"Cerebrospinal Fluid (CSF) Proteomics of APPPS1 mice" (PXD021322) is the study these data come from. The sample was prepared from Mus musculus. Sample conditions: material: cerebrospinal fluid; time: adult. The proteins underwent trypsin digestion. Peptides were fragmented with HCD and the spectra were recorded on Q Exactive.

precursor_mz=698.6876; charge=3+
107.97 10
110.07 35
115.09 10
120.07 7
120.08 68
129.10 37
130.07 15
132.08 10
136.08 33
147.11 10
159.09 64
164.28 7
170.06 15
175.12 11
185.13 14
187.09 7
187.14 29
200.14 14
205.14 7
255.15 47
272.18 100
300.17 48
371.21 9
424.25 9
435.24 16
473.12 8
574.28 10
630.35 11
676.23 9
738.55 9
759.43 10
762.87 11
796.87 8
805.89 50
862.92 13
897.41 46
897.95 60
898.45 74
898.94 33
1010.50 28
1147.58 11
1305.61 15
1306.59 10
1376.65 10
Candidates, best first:
#1 WLAISFASAHLTMTEPYR (prob. 0.99)
Modifications: none; Formula: C97H144N24O26S; Calculated mass: 2093.0404 Da; Precursor error: +0.3 ppm; From protein: Adipocyte enhancer-binding protein 1 (Aebp1, Q640N1); Organism: Mus musculus
Ions assigned: 272.18 -> a2 | 898.45 -> y16^2+ isotope | 120.08 -> imm F | 159.09 -> imm W | 897.95 -> y16^2+ | 805.89 -> y14^2+ | 300.17 -> b2 | 897.41 -> y7 | 110.07 -> imm H | 136.08 -> imm Y | 1010.50 -> y8 | 435.24 -> y3 | 1305.61 -> y11 | 185.13 -> int. LA | 1147.58 -> y9 | 175.12 -> y1 | 574.28 -> y9^2+ | 1376.65 -> y12 | 371.21 -> b3